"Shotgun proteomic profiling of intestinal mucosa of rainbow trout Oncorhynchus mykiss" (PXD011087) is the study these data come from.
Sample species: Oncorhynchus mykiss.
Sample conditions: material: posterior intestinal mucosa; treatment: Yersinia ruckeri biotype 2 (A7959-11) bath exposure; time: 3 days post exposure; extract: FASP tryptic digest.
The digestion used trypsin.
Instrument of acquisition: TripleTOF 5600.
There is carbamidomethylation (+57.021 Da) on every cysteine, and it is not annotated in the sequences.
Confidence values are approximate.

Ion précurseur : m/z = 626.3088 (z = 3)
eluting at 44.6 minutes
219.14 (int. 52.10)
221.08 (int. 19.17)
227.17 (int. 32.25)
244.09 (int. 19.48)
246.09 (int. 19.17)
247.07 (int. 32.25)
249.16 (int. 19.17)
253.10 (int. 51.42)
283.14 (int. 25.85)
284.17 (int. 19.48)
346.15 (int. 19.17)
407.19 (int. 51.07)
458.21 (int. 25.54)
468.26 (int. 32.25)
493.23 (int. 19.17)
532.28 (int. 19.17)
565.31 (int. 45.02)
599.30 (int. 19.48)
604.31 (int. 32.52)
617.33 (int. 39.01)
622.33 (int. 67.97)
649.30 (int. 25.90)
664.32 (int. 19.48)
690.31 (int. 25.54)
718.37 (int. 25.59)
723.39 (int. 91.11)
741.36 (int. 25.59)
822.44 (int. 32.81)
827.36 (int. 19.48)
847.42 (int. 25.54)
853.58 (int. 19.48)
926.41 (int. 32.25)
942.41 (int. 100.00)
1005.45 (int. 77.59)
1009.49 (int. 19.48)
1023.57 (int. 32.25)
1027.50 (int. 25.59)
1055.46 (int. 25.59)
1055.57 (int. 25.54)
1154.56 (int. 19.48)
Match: DHPSLNYDIVTGPPSHK
Match probability: 0.99
Modifications: none; Formula: C83H125N23O27; Theoretical neutral mass: 1875.9115 Da; Mass error: -3.7 ppm; Matched intensity: 38%; Bonds covered: 8 of 16; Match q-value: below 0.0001; Neutral mass: 1875.905 Da; Order not fixed by the main ion series: D1-Y7, P14-S15, H16-K17
What each peak is:
284.17,y2
468.26,y4
565.31,y5
604.31,y6-H2O
622.33,y6
690.31,int PSLNYD
723.39,y7
822.44,y8
827.36,b7
942.41,b8
1055.46,b9
1154.56,b10